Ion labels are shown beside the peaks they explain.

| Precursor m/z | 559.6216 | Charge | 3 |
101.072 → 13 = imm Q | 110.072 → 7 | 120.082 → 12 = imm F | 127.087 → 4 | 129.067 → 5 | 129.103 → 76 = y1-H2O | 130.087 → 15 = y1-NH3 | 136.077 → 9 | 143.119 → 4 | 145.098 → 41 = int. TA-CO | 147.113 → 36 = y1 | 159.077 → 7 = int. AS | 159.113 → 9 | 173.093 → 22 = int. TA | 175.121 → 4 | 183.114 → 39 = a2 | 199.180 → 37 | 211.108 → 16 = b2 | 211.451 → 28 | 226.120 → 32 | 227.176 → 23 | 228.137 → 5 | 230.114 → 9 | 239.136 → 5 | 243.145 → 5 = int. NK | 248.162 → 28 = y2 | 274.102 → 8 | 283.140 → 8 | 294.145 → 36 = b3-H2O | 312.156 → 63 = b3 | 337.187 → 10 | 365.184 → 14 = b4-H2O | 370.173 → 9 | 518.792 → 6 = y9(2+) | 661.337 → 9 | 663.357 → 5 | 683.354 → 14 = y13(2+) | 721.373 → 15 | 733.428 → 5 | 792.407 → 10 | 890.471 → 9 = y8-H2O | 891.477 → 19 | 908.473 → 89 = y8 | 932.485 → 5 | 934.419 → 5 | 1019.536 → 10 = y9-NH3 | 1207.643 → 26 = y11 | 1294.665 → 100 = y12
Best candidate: (pyro)-QVTASGNKPDTSFITK
Confidence in the match: possible
Alternative assignments: (pyro)-QVTASGNKPDTSFLTK [possible]
I/L variants: identical fragment masses.

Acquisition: The sample under study is from Bacillus subtilis subsp. subtilis str. 168. Cleaved with trypsin. Mass spectrometer: Q Exactive.